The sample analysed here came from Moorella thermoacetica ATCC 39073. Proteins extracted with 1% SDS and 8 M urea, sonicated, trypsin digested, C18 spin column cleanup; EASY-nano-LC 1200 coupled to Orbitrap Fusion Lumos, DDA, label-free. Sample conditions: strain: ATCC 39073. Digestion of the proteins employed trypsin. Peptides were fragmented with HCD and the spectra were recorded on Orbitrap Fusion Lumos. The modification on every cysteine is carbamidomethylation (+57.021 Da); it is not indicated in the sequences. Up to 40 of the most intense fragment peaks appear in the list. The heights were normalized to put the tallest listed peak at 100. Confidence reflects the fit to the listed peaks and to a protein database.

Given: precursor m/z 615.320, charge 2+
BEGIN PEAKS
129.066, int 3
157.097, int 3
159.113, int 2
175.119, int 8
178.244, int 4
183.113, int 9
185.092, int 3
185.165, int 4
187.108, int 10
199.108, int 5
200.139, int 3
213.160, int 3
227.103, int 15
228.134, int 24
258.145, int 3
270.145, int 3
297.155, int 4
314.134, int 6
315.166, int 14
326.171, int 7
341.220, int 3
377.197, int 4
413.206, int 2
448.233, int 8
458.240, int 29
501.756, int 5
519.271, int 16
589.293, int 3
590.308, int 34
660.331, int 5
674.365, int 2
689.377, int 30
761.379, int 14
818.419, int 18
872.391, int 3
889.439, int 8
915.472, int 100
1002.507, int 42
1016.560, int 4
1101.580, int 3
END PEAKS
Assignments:
y9	915.472
y10	1002.507
y6	590.308
y7	689.377
y9 2+	458.240
b3	228.134
y8	818.419
y5	519.271
internal PE	227.103
b4	315.166
internal VS	187.108
y4	448.233
y1	175.119
internal PEV	326.171
internal SPE	314.134
y10 2+	501.756
internal PE-CO	199.108
b4-H2O	297.155
y3	377.197
internal SP	185.092
a3	200.139
internal AVS	258.145
internal SP-CO	157.097
b2	129.066
y11	1101.580
internal VSPE	413.206
internal VS-CO	159.113
Likeliest peptide: GAVSPEVAAAMAR (firm, 99%)
Calculated monoisotopic mass: 1228.6234 Da; Explained intensity: 86%; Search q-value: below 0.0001; Measured neutral mass: 1228.625 Da